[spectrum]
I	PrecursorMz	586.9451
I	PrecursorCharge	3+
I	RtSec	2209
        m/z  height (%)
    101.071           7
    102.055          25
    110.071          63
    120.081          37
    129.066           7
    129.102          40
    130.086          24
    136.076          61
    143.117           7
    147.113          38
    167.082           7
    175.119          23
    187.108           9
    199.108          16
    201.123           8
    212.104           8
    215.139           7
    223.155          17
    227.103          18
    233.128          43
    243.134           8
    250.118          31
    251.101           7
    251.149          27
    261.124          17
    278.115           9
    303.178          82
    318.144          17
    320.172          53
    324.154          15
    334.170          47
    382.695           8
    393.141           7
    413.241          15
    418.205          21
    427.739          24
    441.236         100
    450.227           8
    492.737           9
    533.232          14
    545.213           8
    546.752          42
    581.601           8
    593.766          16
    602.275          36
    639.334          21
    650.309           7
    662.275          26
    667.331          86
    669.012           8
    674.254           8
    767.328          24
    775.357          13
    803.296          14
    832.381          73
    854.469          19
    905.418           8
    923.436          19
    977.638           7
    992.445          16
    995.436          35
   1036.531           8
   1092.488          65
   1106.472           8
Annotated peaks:
* 175.119 = y1
* 303.178 = y2
* 418.205 = y3
* 533.232 = y4
* 662.275 = y5
* 775.357 = y6
* 832.381 = y7
* 995.436 = y8
* 1092.488 = y9
* 546.752 = y9^2
* 441.236 = b3
* 667.331 = b5
* 334.170 = b5^2
* 382.695 = b6^2
* 492.737 = b8^2
* 650.309 = b5-NH3
* 413.241 = a3
* 639.334 = a5
* 199.108 = internal PE-CO
* 215.139 = internal LE-CO
* 227.103 = internal PE
* 233.128 = internal PY-CO
* 243.134 = internal LE
* 261.124 = internal PY
* 318.144 = internal PYG
* 324.154 = internal PEP
* 101.071 = Q immonium
* 102.055 = E immonium
* 110.071 = H immonium
* 120.081 = F immonium
* 136.076 = Y immonium
Peptide candidates: {"RFHPEPYGLEDDQR": "confident, 99%"}
Modifications: none
Molecular formula: C77H111N23O25
Monoisotopic mass: 1757.8121 Da
Bond coverage: 10 of 13
Protein: Catenin delta-1 (CTNND1, O60716)
Organism: Homo sapiens
Order not fixed by the main ion series: R1-H3, P4-E5

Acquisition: Sample species: Homo sapiens. Sample conditions: method: Q Exactive, LC-MS/MS. Fragmentation: HCD.